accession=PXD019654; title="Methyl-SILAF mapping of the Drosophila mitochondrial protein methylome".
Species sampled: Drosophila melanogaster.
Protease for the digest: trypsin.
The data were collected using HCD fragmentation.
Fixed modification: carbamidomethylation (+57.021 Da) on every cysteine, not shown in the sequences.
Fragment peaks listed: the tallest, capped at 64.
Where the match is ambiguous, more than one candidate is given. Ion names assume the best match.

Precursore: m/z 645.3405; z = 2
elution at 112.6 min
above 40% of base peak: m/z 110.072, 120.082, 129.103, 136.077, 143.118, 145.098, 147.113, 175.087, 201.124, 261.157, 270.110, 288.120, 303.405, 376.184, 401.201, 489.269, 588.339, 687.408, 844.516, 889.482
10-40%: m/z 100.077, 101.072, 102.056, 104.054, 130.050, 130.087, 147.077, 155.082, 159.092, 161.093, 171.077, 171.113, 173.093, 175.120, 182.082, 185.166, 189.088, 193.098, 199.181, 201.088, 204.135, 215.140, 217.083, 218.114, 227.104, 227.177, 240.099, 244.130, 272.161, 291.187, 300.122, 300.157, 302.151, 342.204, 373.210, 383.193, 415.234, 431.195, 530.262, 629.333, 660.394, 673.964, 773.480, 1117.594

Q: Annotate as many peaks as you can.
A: y(1) +K at 147.11 | y(2) +N at 261.16 | y(3) +D at 376.18 | y(4) +I at 489.27 | y(5) +V at 588.34 | y(6) +V at 687.41 | y(7) +W(ox) at 889.48 | y(9) +DL at 1117.59 | b(2) +AT at 173.09 | b(3) +D at 288.12 | b(4) +L at 401.20 | y(1)-H2O at 129.10 | y(1)-NH3 at 130.09 | y(2)-NH3 at 244.13 | b(2)-H2O at 155.08 | b(3)-H2O at 270.11 | b(4)-H2O at 383.19 | a(2) at 145.10 | a(4) at 373.21 | internal-LW(ox)V at 415.23 | internal-DLW(ox) at 431.20 | internal-DLW(ox)V at 530.26 | W immonium at 159.09

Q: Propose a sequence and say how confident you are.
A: {"ATDLW(ox)VVIDNK": "probable"}

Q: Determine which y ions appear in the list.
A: y1, y2, y3, y4, y5, y6, y7 and y9.

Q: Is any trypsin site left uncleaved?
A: None were missed.

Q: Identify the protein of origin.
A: Cytochrome b5 (CG3566-RB, D2NUJ7), residues 21 to 31 (other genes whose proteins hold it: 2).

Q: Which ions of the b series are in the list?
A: b2, b3 and b4.